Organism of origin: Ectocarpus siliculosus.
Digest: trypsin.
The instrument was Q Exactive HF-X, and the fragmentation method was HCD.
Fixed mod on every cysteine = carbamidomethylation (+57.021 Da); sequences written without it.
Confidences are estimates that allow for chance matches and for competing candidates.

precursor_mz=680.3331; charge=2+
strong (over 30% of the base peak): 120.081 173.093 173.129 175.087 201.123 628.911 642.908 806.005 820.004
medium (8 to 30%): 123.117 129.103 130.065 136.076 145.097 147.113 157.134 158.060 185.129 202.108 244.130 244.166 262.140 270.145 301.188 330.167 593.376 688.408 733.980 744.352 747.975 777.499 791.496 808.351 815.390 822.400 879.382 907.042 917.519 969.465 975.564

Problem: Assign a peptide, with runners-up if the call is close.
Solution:
1. TAAFFTDSFQPK | 0.99

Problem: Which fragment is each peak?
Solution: {"imm. F": 120.081, "y1-H2O+": 129.103, "a2+": 145.097, "y1+": 147.113, "b2+": 173.093, "b3+": 244.130, "y2+": 244.166, "y7+": 822.400, "y8+": 969.465}

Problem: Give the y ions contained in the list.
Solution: y1, y2, y7 and y8.

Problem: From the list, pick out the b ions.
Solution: b2 and b3.

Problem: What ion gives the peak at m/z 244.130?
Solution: The peak at m/z 244.130 is the ion b3+, which here means the first 3 residues (TAA), charge 1+.